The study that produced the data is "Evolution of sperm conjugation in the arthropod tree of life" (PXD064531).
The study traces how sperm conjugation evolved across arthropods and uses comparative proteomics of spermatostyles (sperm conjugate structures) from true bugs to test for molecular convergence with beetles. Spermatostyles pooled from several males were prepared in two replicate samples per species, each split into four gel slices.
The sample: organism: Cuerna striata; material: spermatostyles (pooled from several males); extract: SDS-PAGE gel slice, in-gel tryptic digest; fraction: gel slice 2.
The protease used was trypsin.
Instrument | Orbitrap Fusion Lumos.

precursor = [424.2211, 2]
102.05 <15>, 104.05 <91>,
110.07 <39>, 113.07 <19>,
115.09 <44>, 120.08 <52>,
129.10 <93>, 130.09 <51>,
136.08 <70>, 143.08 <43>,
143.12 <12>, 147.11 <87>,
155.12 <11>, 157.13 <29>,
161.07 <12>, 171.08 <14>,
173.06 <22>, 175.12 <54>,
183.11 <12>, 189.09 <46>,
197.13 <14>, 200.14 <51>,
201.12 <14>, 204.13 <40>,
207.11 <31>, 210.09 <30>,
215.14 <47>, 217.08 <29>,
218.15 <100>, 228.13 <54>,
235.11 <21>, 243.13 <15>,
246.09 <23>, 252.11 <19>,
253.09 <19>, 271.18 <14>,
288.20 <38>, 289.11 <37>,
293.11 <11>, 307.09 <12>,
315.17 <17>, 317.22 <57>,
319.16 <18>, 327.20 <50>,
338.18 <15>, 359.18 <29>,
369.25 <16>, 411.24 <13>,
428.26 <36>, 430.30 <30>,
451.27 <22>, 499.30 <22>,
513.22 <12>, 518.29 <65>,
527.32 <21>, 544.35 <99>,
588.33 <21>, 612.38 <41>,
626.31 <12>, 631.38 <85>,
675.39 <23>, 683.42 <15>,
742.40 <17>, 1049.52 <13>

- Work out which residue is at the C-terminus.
  K = lysine.

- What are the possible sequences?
  - DGMNLVAK (99%)

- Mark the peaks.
  104.05 is immonium M | 129.10 is y1-H2O | 130.09 is y1-NH3 | 147.11 is y1 | 173.06 is b2 | 200.14 is y2-H2O | 201.12 is y2-NH3 | 218.15 is y2 | 317.22 is y3 | 327.20 is NLV internal | 359.18 is MNL internal | 430.30 is y4 | 527.32 is y5-NH3 | 544.35 is y5 | 675.39 is y6

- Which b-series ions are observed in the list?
  b2.

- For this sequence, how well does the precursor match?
  Calc. m/z 424.2207, error +0.8 ppm.

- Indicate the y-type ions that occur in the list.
  y1, y2, y3, y4, y5 and y6.

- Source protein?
  Uncharacterized protein (g.26504, A0A1B6G775, Cuerna arida), residues 414 to 421 (not unique: other genes encoding it, 3).